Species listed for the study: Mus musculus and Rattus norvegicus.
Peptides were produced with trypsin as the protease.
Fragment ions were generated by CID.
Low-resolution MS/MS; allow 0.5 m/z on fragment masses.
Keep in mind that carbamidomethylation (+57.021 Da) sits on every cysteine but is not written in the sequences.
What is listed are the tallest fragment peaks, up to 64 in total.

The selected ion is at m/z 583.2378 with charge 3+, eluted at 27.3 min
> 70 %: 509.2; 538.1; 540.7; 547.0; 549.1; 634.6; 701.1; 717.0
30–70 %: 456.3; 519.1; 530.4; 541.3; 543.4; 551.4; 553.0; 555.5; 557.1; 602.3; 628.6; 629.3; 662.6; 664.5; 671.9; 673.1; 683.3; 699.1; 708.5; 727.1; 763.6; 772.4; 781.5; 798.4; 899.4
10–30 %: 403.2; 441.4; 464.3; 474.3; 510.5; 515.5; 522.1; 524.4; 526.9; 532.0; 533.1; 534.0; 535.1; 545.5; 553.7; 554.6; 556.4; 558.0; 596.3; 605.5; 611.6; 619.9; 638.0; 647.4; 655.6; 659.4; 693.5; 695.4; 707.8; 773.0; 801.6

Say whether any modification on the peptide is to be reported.
No.

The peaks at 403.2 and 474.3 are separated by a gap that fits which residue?
A gap of 71.1 fits alanine (A), residue mass 71.0.

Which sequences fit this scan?
DAESAQSCTDSSGSFAK
Certainty: 99%

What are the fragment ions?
{"403.2": "b4", "474.3": "b5", "509.2": "y5", "524.4": "b10-H2O 2+", "530.4": "y10 2+", "596.3": "y6", "602.3": "b6", "638.0": "y12 2+", "683.3": "y7", "717.0": "y14 2+", "781.5": "y15 2+", "798.4": "y8", "801.6": "b16 2+", "899.4": "y9"}